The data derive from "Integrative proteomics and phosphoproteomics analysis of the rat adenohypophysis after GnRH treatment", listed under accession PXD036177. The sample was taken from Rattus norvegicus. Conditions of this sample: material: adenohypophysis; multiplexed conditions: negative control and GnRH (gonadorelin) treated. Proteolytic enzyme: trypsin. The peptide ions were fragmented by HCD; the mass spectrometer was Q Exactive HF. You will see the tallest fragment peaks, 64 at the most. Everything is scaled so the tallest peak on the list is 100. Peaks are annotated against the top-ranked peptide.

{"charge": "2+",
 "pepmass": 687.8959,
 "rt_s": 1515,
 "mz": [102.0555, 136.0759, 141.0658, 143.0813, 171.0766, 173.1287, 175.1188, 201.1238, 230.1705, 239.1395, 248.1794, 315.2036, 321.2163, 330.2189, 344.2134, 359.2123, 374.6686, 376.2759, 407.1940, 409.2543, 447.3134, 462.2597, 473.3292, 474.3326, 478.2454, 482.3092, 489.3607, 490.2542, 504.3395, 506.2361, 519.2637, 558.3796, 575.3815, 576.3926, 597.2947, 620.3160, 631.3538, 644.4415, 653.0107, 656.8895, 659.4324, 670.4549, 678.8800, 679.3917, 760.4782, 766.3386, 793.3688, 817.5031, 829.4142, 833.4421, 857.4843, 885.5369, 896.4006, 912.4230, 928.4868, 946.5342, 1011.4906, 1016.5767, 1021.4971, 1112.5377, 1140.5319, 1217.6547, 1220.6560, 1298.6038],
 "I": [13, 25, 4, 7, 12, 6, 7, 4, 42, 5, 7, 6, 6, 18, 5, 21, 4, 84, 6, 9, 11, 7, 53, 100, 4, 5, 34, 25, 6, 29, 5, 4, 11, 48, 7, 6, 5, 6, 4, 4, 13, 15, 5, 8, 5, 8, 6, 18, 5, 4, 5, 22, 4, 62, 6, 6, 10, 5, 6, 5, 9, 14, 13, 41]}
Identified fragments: 102.0555 [immonium E], 230.1705 [cleaved tag], 359.2123 [b1], 376.2759 [y1], 447.3134 [y2], 462.2597 [a2], 490.2542 [b2], 829.4142 [b5], 885.5369 [y6], 1016.5767 [y7]
Possible identities: {"(tmt)-EMPQNVAK(tmt)": 0.99}
Modifications: a TMT 6/10/11-plex tag on the N-terminus and a TMT 6/10/11-plex tag on K8; Elemental formula: C54[13C]8H105N13[15N]2O17S; Theoretical neutral mass: 1373.7743 Da; Intensity explained: 24%; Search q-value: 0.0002; Precursor neutral mass: 1373.777 Da